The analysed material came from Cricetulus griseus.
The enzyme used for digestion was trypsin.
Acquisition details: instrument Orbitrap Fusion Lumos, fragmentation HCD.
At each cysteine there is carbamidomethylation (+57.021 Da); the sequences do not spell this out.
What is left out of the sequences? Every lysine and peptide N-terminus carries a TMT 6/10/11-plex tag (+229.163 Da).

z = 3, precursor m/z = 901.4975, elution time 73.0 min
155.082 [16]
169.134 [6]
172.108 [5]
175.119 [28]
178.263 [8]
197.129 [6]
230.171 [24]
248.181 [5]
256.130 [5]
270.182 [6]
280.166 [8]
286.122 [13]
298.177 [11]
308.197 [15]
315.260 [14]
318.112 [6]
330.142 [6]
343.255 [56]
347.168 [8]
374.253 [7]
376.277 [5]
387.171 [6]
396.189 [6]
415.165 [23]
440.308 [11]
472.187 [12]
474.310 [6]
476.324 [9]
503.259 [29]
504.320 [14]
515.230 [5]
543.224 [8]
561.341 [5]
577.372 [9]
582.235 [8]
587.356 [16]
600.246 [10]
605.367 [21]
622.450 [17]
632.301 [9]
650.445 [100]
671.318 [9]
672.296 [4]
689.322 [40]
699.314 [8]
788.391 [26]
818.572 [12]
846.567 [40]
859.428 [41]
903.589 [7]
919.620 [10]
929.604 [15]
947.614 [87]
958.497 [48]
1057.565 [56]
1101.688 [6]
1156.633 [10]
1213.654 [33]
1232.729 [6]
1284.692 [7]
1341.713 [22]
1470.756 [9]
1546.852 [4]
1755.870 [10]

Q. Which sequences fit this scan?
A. LPPLPVTPGMEGAGVVVAVGEGVGDR
Posterior probability: 99%
Alternatives: none in contention

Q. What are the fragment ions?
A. 175.119 y1, 347.168 y3, 503.259 y5, 632.301 y6, 689.322 y7, 788.391 y8, 859.428 y9, 958.497 y10, 1057.565 y11, 1156.633 y12, 1213.654 y13, 1284.692 y14, 1341.713 y15, 1470.756 y16, 1755.870 y19, 343.255 b1, 440.308 b2, 650.445 b4, 846.567 b6, 947.614 b7, 1101.688 b9, 1232.729 b10, 1546.852 b14, 330.142 y3-NH3, 672.296 y7-NH3, 929.604 b7-H2O, 315.260 a1, 622.450 a4, 818.572 a6, 919.620 a7, 155.082 PG internal, 169.134 PV-CO internal, 197.129 PV internal, 256.130 TPG internal, 270.182 VVA internal, 280.166 PVT-H2O internal, 286.122 PGM internal, 298.177 PVT internal, 308.197 PPL internal, 318.112 GME internal, 387.171 TPGM internal, 415.165 PGME internal, 472.187 PGMEG internal, 504.320 PPLPV internal, 543.224 PGMEGA internal, 605.367 PPLPVT internal, 230.171 intact tag

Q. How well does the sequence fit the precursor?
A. Error +1.1 ppm vs. calculated m/z 901.4965.